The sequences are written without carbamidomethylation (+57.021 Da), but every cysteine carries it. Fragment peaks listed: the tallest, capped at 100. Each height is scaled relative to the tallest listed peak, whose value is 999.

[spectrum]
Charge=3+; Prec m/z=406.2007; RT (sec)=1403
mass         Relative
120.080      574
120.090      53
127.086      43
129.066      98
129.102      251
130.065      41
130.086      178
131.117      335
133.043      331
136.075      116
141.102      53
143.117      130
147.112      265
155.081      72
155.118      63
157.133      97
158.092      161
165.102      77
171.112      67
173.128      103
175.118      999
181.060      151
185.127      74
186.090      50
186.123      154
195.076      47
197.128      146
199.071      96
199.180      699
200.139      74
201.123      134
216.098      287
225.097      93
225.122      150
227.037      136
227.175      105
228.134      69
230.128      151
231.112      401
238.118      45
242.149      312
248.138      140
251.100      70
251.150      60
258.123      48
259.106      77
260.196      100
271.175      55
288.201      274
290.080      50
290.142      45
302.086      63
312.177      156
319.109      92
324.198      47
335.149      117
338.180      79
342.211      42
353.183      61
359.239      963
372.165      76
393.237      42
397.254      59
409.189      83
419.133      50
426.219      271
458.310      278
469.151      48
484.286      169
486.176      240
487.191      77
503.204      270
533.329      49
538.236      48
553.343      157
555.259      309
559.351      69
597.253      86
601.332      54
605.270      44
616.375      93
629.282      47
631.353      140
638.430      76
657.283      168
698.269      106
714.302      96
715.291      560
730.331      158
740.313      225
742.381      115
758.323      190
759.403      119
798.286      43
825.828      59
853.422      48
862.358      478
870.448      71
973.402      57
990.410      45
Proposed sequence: LLQFCENHR (99%)
PTMs: only the fixed ones | Chemical formula: C52H81N17O15S | Bond coverage: 7 of 8 | Observed mass: 1215.580 Da | Order not shown by the fragments: none
Peak assignments:
120.08	Imm-F
133.04	Imm-C(cam)
158.09	y1-NH3
175.12	y1
199.18	a2
227.18	b2
312.18	y2
409.19	y3-NH3
426.22	y3
484.29	b4-H2O
538.24	y4-NH3
555.26	y4
698.27	y5-NH3
715.29	y5
862.36	y6
990.41	y7

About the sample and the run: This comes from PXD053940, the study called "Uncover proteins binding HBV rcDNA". organism=Homo sapiens. Host proteins taking part in repair of hepatitis B virus relaxed circular DNA into cccDNA were sought with an in vitro repair system. Streptavidin beads carrying biotinylated HBV rcDNA, or beads without rcDNA as control, were incubated with HepG2-NTCP-K7 cell extract, and the bound proteins were identified by mass spectrometry. Biotinylated HBV rcDNA on streptavidin magnetic beads incubated 5 min with HepG2-NTCP-K7 extract; washed, proteins eluted in 8 M urea, digested; LC-MS/MS on Orbitrap Exploris 480. Conditions of this sample: strain: HepG2-NTCP-K7; material: cell extract; time: 5 min; extract: streptavidin bead pull-down, urea elution. Proteins were cut into peptides with trypsin. Acquisition details: instrument Orbitrap Exploris 480, fragmentation HCD.